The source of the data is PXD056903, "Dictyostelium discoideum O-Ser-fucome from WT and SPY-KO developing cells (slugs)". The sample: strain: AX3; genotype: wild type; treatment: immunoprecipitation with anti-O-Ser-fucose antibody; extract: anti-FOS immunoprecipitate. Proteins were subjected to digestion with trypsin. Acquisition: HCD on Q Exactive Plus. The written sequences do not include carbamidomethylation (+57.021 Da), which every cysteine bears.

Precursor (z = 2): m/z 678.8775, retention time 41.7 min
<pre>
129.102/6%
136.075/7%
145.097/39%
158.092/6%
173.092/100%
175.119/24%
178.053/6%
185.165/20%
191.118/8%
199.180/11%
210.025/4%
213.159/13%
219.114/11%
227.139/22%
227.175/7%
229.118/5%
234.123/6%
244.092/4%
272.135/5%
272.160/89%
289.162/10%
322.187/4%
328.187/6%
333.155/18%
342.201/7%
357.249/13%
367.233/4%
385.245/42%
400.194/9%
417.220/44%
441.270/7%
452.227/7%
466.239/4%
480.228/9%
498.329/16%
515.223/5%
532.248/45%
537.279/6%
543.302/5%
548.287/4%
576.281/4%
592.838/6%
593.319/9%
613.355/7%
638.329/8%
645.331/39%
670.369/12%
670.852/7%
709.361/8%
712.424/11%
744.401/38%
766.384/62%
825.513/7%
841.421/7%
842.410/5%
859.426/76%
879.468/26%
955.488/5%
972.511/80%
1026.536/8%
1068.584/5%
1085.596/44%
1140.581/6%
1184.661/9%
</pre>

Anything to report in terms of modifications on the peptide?
No.

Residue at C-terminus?
Arginine, i.e. R.

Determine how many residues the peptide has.
It has 12 residues.

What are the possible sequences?
1. TAVIIDVLDQNR, firm, 99%

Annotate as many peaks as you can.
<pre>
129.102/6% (n/a)
136.075/7% (n/a)
145.097/39% (a2)
158.092/6% (y1-NH3)
173.092/100% (b2)
175.119/24% (y1)
178.053/6% (n/a)
185.165/20% (internal VI-CO)
191.118/8% (n/a)
199.180/11% (internal II-CO)
210.025/4% (n/a)
213.159/13% (internal VI)
219.114/11% (n/a)
227.139/22% (n/a)
227.175/7% (internal II)
229.118/5% (internal ID)
234.123/6% (n/a)
244.092/4% (internal DQ)
272.135/5% (y2-NH3)
272.160/89% (b3)
289.162/10% (y2)
322.187/4% (n/a)
328.187/6% (internal IDV)
333.155/18% (n/a)
342.201/7% (internal IID)
357.249/13% (a4)
367.233/4% (b4-H2O)
385.245/42% (b4)
400.194/9% (y3-NH3)
417.220/44% (y3)
441.270/7% (internal VIID)
452.227/7% (n/a)
466.239/4% (n/a)
480.228/9% (n/a)
498.329/16% (b5)
515.223/5% (y4-NH3)
532.248/45% (y4)
537.279/6% (n/a)
543.302/5% (y9++)
548.287/4% (n/a)
576.281/4% (n/a)
592.838/6% (y10++)
593.319/9% (n/a)
613.355/7% (b6)
638.329/8% (n/a)
645.331/39% (y5)
670.369/12% (precursor-NH3++)
670.852/7% (n/a)
709.361/8% (n/a)
712.424/11% (b7)
744.401/38% (y6)
766.384/62% (n/a)
825.513/7% (b8)
841.421/7% (y7-H2O)
842.410/5% (n/a)
859.426/76% (y7)
879.468/26% (n/a)
955.488/5% (y8-NH3)
972.511/80% (y8)
1026.536/8% (n/a)
1068.584/5% (b10)
1085.596/44% (y9)
1140.581/6% (n/a)
1184.661/9% (y10)
</pre>
Probable second peptide in the scan: FANFIGATAFSGR, 2+, precursor 679.85. Ions: 219.114 (b2) | 333.155 (b3) | 466.239 (y4) | 480.228 (b4) | 537.279 (y5) | 638.329 (y6) | 709.361 (y7) | 766.384 (y8) | 879.468 (y9) | 1026.536 (y10) | 1140.581 (y11)